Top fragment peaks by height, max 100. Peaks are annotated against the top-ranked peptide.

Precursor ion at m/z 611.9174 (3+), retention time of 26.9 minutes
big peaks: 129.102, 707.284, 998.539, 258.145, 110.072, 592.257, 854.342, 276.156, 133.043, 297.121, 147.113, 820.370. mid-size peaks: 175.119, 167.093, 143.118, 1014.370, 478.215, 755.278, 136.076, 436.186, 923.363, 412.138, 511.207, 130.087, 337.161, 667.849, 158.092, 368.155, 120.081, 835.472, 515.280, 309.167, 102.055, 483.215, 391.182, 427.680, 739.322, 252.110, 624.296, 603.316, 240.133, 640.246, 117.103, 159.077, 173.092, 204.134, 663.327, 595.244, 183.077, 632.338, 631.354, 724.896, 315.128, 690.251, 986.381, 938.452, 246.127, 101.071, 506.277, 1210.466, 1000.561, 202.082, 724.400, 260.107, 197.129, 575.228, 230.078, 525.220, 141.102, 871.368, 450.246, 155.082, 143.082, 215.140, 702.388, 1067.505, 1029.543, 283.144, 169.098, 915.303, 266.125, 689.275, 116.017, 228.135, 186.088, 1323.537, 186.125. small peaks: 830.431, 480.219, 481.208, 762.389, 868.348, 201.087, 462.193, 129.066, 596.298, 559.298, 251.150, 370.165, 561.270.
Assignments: 147.113 (y1 +K) | 276.156 (y2 +E) | 391.182 (y3 +D) | 478.215 (y4 +S) | 592.257 (y5 +N) | 707.284 (y6 +D) | 820.370 (y7 +L) | 1210.466 (y10 +DDC(+57.02)) | 1323.537 (y11 +L) | 260.107 (b2 +VC(+57.02)) | 511.207 (b4 +NH) | 624.296 (b5 +L) | 739.322 (b6 +D) | 370.165 (b6^2+) | 854.342 (b7 +D) | 427.680 (b7^2+) | 1014.370 (b8 +C(+57.02)) | 129.102 (y1-H2O) | 130.087 (y1-NH3) | 258.145 (y2-H2O) | 575.228 (y5-NH3) | 689.275 (y6-H2O) | 690.251 (y6-NH3) | 483.215 (a4) | 596.298 (a5) | 986.381 (a8) | 412.138 (internal C(+57.02)NH) | 480.219 (internal NHLD) | 481.208 (internal HLDD) | 525.220 (internal C(+57.02)NHL) | 102.055 (Imm-E) | 110.072 (Imm-H) | 133.043 (Imm-C(cam))
Rank 1: VC(+57.02)NHLDDC(+57.02)LDNSDEK
Assignment confidence: near certain, 99%
Formula: C71H112N22O31S2 | Calculated monoisotopic mass: 1832.7305 Da | Bond coverage: 12 of 14 | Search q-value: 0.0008 | Organism: Equus caballus | Precursor neutral mass: 1832.730 Da | Order not shown by the fragments: V1-C2, N3-H4

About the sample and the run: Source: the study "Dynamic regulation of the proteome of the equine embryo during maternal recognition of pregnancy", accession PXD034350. The specimen is from Equus caballus. Experimental condition: material: embryo (conceptus). Digested with trypsin. Instrument and fragmentation method: Q Exactive HF, HCD.